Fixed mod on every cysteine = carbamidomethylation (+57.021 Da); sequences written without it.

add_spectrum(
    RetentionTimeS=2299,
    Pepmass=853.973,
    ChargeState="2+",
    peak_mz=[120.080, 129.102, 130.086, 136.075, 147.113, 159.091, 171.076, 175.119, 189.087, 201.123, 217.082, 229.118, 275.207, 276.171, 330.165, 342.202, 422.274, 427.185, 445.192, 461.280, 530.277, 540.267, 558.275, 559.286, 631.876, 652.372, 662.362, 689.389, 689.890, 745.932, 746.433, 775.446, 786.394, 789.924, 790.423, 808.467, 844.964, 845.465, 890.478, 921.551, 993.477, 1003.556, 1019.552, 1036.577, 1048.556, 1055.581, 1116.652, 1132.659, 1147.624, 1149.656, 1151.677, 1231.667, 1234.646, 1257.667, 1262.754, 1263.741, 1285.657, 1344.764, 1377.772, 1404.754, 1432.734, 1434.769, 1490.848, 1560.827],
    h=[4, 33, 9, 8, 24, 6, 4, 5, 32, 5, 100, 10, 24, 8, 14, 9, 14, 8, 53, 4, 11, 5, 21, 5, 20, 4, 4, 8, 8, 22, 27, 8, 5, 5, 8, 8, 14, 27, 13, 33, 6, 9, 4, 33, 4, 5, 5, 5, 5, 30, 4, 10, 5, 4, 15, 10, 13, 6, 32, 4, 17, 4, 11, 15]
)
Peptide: SEIDLLDIRTEFKK (confidence 99%)
Modified residues: none; Formula: C76H127N19O25; Share of listed intensity explained: 82%; Bond coverage: 11 of 13; Source protein: Annexin A3 (ANXA3, P12429)
Fragment matches: y1 (147.113), y2 (275.207), y3 (422.274), y5 (652.372), y6 (808.467), y7 (921.551), y7^2 (461.280), y8 (1036.577), y9 (1149.656), y10 (1262.754), y10^2 (631.876), y11 (1377.772), y11^2 (689.389), y12 (1490.848), y12^2 (745.932), b2 (217.082), b3 (330.165), b4 (445.192), b5 (558.275), b7 (786.394), b9 (1055.581), b11 (1285.657), b12 (1432.734), b13 (1560.827), y1-H2O (129.102), y1-NH3 (130.086), y8-NH3 (1019.552), b4-H2O (427.185), b5-H2O (540.267), a2 (189.087), a11 (1257.667), precursor-H2O^2 (844.964), int ID-CO (201.123), int ID (229.118), int FK (276.171), int IDL (342.202), immonium F (120.080), y11^2+i (689.890), y12^2+i (746.433), precursor-H2O^2+i (845.465)

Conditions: Organism(s): Homo sapiens. Cleavage enzyme: trypsin. Fragmentation by HCD.